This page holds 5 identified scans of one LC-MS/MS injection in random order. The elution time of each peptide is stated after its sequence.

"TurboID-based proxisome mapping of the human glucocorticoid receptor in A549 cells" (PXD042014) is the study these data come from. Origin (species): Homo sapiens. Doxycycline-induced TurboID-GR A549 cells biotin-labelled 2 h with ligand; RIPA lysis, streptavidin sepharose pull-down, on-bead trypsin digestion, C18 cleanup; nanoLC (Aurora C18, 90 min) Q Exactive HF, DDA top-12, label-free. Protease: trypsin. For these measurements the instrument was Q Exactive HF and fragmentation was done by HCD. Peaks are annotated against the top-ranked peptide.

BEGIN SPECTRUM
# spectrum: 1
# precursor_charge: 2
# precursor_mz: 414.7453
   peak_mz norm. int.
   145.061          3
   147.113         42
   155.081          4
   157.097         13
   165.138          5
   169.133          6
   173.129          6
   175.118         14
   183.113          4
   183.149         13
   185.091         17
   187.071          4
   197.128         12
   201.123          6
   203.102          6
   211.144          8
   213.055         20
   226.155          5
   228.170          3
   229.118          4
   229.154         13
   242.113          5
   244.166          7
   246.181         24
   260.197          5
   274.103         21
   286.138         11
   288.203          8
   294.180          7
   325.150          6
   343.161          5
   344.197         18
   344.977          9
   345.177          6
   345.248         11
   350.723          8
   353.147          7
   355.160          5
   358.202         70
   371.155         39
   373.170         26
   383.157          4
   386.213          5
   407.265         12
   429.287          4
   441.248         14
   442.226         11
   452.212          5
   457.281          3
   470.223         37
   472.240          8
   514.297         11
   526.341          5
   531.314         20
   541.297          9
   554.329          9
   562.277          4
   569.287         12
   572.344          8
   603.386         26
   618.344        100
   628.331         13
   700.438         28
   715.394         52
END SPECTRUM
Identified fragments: SG internal 145.061, y1 147.113, PS-CO internal 157.097, a2 183.149, PS internal 185.091, GE internal 187.071, EV-CO internal 201.123, b2 211.144, y2-H2O 228.170, EV internal 229.118, y2-NH3 229.154, PSG internal 242.113, y2 246.181, SGE internal 274.103, GEV internal 286.138, y3 345.248, y7(2+) 358.202, PSGE internal 371.155, SGEV internal 373.170, PSGEV internal 470.223, y5 531.314, PSGEVV internal 569.287, y6 618.344, y7 715.394
Sequence: LPSGEVVK [99%]
Elution time: 24.1 minutes

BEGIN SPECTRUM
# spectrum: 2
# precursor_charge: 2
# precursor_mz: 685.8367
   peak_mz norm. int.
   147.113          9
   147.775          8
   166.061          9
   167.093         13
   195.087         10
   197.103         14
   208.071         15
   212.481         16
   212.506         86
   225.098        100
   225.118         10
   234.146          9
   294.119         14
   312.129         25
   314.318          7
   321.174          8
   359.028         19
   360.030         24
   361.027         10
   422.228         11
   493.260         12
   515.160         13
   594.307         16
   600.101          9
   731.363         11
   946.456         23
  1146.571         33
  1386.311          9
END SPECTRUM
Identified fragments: y1 147.113, a2 197.103, b2 225.098, y2 234.146, b3-H2O 294.119, b3 312.129, y3 321.174, y5 493.260, y6 594.307, y7 731.363, y9 946.456, y11 1146.571
Sequence: SHSLSQHTATSSK [99%]
Elution time: 13.2 minutes

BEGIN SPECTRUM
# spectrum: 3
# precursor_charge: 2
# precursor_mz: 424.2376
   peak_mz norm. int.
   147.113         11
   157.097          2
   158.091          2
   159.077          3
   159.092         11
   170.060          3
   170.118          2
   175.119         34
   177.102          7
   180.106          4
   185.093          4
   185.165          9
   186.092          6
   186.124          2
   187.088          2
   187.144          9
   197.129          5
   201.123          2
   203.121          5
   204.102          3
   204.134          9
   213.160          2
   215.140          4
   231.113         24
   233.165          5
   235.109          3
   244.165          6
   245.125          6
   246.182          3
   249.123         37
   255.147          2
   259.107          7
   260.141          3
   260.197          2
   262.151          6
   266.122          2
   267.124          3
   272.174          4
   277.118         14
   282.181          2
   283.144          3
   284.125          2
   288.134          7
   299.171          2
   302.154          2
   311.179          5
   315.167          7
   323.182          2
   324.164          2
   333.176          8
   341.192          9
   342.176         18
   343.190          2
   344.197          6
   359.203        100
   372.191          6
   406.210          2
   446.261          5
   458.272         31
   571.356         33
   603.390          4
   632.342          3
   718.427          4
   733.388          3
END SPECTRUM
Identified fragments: PS-CO internal 157.097, y1-NH3 158.091, y1 175.119, PS internal 185.093, LV-CO internal 185.165, VP internal 197.129, LV internal 213.160, y2-NH3 245.125, a2 249.123, b2-H2O 259.107, y2 262.151, b2 277.118, y3-H2O 341.192, y3-NH3 342.176, y3 359.203, b3-H2O 372.191, y4 458.272, y5 571.356, y6 718.427
Sequence: EFLVPSR [99%]
Elution time: 36.2 minutes

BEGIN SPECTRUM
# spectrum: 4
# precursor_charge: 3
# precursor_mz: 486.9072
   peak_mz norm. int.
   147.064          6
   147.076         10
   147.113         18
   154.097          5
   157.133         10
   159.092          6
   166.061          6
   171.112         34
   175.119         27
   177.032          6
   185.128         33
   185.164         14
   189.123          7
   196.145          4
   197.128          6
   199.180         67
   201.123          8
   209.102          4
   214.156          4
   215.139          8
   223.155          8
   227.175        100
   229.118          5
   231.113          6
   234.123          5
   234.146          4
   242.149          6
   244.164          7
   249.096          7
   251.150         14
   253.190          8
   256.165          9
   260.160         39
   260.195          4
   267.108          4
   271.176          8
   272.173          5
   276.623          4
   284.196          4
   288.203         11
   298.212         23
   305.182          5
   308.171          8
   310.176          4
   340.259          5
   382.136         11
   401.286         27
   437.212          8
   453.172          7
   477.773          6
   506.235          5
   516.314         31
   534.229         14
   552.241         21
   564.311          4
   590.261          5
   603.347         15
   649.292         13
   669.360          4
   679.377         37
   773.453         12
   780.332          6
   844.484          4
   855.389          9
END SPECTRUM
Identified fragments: b2 171.112, y1 175.119, y2-NH3 271.176, b5(2+) 276.623, y2 288.203, b3 308.171, HED internal 382.136, y3 401.286, b4 437.212, AHED internal 453.172, y4 516.314, b5-H2O 534.229, b5 552.241, b6 649.292, y5 679.377, b7 780.332
Sequence: VAHEDPMYDIIR [99%]
Elution time: 43.3 minutes

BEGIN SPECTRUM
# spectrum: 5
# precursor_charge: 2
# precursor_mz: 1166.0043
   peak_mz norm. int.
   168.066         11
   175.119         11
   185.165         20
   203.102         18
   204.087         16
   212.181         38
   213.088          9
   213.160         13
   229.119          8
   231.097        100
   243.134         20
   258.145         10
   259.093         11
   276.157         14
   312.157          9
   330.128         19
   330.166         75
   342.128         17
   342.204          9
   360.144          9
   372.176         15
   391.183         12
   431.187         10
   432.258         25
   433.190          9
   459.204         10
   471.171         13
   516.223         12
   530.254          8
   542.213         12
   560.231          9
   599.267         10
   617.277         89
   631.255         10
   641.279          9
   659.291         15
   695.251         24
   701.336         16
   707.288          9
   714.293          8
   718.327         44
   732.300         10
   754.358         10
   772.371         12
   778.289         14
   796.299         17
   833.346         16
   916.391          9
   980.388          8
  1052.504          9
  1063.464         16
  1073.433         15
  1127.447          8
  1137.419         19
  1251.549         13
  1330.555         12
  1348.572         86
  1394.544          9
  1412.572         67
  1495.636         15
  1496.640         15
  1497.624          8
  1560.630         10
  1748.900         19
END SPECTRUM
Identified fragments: VI-CO internal 185.165, a2 203.102, b2-H2O 213.088, VI internal 213.160, EV internal 229.119, b2 231.097, IE internal 243.134, y2-H2O 258.145, EE internal 259.093, y2 276.157, b3-H2O 312.157, EEA internal 330.128, b3 330.166, PED internal 342.128, EVI internal 342.204, IEE internal 372.176, y3 391.183, FPGM internal 433.190, PEDE internal 471.171, y5-H2O 599.267, y5 617.277, PGMFM(ox)D internal 695.251, b6 701.336, y6 718.327, b7-H2O 754.358, b7 772.371, y7 833.346, y8-CH4SO 916.391, y8 980.388, y9-CH4SO 1063.464, y9 1127.447, y12-CH4SO 1348.572, y12 1412.572, y13-CH4SO 1495.636, y13-CH4SO iso1 1496.640
Sequence: TEVIEEAFPGMFM(ox)DTPEDEK [98%]
Elution time: 63.0 minutes